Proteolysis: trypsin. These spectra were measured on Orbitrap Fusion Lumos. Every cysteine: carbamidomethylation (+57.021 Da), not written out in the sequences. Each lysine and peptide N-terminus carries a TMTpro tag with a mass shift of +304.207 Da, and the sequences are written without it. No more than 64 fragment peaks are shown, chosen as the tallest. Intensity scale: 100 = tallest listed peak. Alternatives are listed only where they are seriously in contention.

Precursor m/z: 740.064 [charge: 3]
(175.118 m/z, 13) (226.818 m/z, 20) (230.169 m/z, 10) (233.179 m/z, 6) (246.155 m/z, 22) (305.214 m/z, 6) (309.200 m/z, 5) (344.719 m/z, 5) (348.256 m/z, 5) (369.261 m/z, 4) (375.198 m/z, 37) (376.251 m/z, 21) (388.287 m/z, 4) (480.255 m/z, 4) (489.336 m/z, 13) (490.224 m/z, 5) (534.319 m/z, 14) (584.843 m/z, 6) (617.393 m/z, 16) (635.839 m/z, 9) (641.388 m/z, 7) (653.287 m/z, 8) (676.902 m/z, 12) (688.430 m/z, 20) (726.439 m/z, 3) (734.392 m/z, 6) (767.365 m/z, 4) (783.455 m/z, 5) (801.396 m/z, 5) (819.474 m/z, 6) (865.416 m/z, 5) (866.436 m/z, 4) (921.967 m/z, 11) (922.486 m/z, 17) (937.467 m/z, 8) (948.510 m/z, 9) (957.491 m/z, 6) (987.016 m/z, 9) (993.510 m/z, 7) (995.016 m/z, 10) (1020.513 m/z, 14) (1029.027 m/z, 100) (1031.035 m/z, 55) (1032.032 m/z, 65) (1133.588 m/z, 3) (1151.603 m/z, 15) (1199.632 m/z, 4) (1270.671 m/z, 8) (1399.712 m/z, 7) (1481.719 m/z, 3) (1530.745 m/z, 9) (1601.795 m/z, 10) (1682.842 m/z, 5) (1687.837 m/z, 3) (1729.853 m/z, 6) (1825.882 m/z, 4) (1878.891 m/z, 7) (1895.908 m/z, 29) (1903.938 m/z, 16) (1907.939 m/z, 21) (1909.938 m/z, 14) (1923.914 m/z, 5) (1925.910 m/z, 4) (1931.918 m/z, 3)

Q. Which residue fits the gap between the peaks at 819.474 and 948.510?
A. Here the gap is 129.036, a match for glutamate (E) with its residue mass of 129.043.

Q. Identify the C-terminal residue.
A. Arginine [R].

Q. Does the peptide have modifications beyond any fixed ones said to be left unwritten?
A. No modification to report.

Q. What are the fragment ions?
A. 175.118 y1, 246.155 y2, 375.198 y3, 490.224 y4, 653.287 y5, 1199.632 y7, 1270.671 y8, 635.839 y8(2+), 1399.712 y9, 1530.745 y10, 1601.795 y11, 801.396 y11(2+), 1729.853 y12, 921.967 y13(2+), 376.251 b1, 489.336 b2, 617.393 b3, 688.430 b4, 819.474 b5, 948.510 b6, 1133.588 b8, 783.455 b9(2+), 922.486 b11(2+), 987.016 b12(2+), 348.256 a1, 734.392 p-NH3(3+), 305.214 intact tag

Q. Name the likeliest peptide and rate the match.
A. ALQAMEANKYDEAR
Estimated probability: 99%

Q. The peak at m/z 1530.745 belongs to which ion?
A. m/z 1530.745 represents y10, namely the last 10 residues (MEANKYDEAR), charge 1+.

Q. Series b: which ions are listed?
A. b1, b2, b3, b4, b5, b6, b8, b9, b11 and b12.

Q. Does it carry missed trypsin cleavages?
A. Yes; the enzyme missed 1, after K9.